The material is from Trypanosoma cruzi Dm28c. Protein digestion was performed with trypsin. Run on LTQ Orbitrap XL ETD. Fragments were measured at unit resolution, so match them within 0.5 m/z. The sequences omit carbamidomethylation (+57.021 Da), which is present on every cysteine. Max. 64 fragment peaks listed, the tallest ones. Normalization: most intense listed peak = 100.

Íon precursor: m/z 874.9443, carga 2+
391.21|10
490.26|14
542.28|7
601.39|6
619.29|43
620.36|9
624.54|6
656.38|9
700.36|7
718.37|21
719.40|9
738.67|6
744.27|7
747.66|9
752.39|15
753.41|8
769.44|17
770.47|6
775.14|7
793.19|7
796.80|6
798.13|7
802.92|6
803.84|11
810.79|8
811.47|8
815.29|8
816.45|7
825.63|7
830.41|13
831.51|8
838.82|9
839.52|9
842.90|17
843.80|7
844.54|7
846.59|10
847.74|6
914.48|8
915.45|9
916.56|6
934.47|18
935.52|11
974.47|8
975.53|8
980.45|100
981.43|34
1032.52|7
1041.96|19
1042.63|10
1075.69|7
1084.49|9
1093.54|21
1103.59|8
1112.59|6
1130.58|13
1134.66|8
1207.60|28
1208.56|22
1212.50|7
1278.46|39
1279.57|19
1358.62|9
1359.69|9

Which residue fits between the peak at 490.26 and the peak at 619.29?
Peak-to-peak difference 129.03; matches glutamate (E), residue mass 129.04.

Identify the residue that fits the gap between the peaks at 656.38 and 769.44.
Measured gap 113.06 versus residue mass 113.08: a match to leucine or isoleucine (L/I).

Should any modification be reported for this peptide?
The answer is no.

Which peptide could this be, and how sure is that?
ALASQANIDFVEVESR (prob. 99%)

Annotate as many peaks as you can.
391.21 [y3] | 490.26 [y4] | 542.28 [b6] | 601.39 [y5-H2O] | 619.29 [y5] | 620.36 [y5 M+1] | 656.38 [b7] | 700.36 [y6-H2O] | 718.37 [y6] | 719.40 [y6 M+1] | 752.39 [b8-NH3] | 753.41 [b8-NH3 M+1] | 769.44 [b8] | 770.47 [b8 M+1] | 839.52 [y15(2+)] | 980.45 [y8] | 981.43 [y8 M+1] | 1075.69 [y9-H2O] | 1093.54 [y9] | 1112.59 [b11-H2O] | 1130.58 [b11] | 1207.60 [y10] | 1208.56 [y10 M+1] | 1278.46 [y11] | 1279.57 [y11 M+1] | 1358.62 [b13] | 1359.69 [b13 M+1]

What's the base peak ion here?
What appears at m/z 980.45 is y8, namely the last 8 residues (DFVEVESR), charge 1+.

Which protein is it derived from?
40S ribosomal protein S12 (C3747_91g400c, A0A2V2WJM0), residues 80 to 95 (not unique: other genes encoding it, 1).

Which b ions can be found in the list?
b6, b7, b8, b11 and b13.

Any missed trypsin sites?
Missed cleavages: none.